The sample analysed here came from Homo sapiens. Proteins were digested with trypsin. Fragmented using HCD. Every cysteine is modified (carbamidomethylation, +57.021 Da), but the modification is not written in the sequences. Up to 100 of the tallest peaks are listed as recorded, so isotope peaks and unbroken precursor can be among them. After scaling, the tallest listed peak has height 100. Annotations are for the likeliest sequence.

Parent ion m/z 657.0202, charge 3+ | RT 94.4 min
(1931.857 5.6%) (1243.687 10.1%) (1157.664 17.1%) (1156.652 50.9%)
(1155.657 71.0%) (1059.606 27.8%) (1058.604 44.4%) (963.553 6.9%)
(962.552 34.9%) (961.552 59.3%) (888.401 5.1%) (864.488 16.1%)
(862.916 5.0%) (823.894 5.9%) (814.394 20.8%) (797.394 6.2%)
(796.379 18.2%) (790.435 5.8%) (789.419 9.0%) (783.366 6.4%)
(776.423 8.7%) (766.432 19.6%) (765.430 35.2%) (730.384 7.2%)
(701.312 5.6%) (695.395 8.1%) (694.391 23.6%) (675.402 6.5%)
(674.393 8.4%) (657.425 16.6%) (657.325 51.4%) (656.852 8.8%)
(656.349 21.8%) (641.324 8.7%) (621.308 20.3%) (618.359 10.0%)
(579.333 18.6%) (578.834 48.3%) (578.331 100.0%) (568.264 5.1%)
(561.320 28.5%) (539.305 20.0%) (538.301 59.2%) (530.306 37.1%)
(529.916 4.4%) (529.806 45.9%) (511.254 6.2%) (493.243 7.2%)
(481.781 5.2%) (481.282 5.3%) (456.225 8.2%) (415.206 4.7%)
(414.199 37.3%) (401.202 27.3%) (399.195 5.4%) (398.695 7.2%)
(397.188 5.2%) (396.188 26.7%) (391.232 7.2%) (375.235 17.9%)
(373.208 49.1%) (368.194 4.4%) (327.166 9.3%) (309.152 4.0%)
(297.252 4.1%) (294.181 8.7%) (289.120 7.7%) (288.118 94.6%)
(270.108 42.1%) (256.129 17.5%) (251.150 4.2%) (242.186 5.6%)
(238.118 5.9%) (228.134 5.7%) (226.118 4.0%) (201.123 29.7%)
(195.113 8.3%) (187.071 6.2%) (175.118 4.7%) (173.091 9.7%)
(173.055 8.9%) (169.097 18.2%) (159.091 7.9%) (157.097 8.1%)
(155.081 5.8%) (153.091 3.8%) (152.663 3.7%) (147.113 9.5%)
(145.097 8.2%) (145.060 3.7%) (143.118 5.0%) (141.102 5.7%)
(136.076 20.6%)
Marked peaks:
internal PA-CO: 141.102
a2: 145.097
y1: 147.113
b2-H2O: 155.081
internal GV: 157.097
internal PA: 169.097
b2: 173.091
internal PP: 195.113
internal VAG: 228.134
internal PAS-H2O: 238.118
internal PAS: 256.129
b3-H2O: 270.108
b3: 288.118
b3 M+1: 289.120
y2: 294.181
internal PASA: 327.166
a4: 373.208
internal PPPV: 391.232
b4: 401.202
internal PASAS: 414.199
internal PASAS M+1: 415.206
y9++: 481.282
y9++ M+1: 481.781
internal PASASP: 511.254
y10++: 529.806
y10++ M+1: 530.306
y4: 538.301
y4 M+1: 539.305
y11++: 578.331
y11++ M+1: 578.834
y11++ M+2: 579.333
y6: 694.391
y6 M+1: 695.395
y7: 765.430
y7 M+1: 766.432
y16-NH3++: 776.423
b9-H2O: 796.379
b9: 814.394
y8: 864.488
y9: 961.552
y9 M+1: 962.552
y9 M+2: 963.553
y10: 1058.604
y10 M+1: 1059.606
y11: 1155.657
y11 M+1: 1156.652
y11 M+2: 1157.664
Suggested sequence: ATDIPASASPPPVAGVPFFK, high, 99%
Mods: none | Theoretical neutral mass: 1968.0357 Da | Precursor error: +1.6 ppm | Bond coverage: 12 of 19 | From protein: Zinc finger protein 687 (ZNF687, Q8N1G0) | Protein positions: 245-264 | Precursor neutral mass: 1968.039 Da